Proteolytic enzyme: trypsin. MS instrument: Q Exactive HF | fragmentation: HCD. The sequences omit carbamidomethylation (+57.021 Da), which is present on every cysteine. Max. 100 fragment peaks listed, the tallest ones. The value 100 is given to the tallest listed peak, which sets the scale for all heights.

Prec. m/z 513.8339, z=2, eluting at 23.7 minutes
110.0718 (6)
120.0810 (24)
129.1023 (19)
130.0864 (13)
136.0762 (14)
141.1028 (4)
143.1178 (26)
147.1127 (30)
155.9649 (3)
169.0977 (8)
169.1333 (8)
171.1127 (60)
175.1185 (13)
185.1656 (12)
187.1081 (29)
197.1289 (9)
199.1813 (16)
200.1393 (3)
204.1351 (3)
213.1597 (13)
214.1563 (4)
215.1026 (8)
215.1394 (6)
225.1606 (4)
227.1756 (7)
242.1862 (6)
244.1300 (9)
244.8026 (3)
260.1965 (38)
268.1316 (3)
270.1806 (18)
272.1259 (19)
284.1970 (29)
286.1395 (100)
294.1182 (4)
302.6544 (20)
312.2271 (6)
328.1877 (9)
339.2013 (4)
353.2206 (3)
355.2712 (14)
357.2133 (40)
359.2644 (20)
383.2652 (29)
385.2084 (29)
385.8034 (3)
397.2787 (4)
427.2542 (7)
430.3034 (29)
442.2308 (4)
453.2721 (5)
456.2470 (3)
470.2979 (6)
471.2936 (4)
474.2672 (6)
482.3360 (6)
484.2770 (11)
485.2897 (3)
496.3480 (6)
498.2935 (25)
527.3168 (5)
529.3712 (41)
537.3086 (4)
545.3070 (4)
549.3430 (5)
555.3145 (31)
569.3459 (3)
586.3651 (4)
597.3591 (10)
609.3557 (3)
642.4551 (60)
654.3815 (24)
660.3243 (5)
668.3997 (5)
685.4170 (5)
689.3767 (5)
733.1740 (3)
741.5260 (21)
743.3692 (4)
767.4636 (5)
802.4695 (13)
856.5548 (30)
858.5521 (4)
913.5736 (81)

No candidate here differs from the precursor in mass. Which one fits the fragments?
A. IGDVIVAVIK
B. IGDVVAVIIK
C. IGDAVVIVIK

Candidate A: IGDVIVAVIK. Counting the matched b and y ions gives 16 for A, 13 for B and 12 for C.

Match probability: 0.99
Fragment matches: y1 at 147.1127, y2 at 260.1965, y3 at 359.2644, y4 at 430.3034, y5 at 529.3712, y6 at 642.4551, y7 at 741.5260, y8 at 856.5548, y9 at 913.5736, b2 at 171.1127, b3 at 286.1395, b4 at 385.2084, b5 at 498.2935, b6 at 597.3591, b7 at 668.3997, b8 at 767.4636, y1-H2O at 129.1023, y1-NH3 at 130.0864, y2-H2O at 242.1862, b3-H2O at 268.1316, a2 at 143.1178, a4 at 357.2133, a5 at 470.2979, internal-VI-CO at 185.1656, internal-DV-CO at 187.1081, internal-VI at 213.1597, internal-DV at 215.1026, internal-VAV at 270.1806, internal-GDV at 272.1259, internal-IVA at 284.1970, internal-VIV at 312.2271, internal-DVI at 328.1877, internal-VIVA at 383.2652, internal-DVIV at 427.2542